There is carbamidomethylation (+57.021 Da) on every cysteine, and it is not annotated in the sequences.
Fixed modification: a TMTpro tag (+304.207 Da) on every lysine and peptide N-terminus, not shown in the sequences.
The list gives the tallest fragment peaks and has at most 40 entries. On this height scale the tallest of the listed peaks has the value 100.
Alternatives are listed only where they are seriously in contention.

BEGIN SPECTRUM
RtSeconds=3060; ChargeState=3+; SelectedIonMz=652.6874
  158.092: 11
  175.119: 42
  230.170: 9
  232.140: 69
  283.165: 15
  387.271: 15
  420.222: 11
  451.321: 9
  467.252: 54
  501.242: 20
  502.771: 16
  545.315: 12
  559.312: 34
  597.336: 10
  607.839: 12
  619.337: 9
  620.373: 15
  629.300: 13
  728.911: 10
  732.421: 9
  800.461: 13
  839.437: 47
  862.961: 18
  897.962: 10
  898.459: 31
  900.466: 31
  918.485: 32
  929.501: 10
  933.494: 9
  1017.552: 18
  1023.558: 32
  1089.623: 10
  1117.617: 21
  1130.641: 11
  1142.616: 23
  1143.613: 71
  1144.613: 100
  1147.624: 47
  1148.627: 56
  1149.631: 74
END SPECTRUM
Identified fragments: y1-NH3 (158.092); y1 (175.119); y2 (232.140); y8++ (420.222); b5++ (467.252); y5 (501.242); b6++ (502.771); b7++ (559.312); b8++ (607.839); y6 (629.300); b4-H2O (800.461); y8 (839.437); b13++ (862.961); b5 (933.494); y10 (1023.558); a7 (1089.623); b7 (1117.617)
Best candidate: IRDEDALPLQGPDGR, probability 99%
Modifications: only the fixed ones
Formula: C77[13C]7H139N23[15N]2O28
Mass error: +0.3 ppm
Intensity explained: 41%
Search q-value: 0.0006

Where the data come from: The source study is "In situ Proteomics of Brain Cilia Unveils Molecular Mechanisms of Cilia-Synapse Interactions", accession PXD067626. The material is from Mus musculus. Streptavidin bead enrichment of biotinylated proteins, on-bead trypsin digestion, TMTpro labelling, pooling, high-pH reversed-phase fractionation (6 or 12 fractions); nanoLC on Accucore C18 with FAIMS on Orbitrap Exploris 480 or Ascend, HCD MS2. Conditions of this sample: extract: streptavidin-enriched biotinylated proteins; fraction: fraction 3. Peptides were produced with trypsin as the protease. Fragmentation technique: HCD.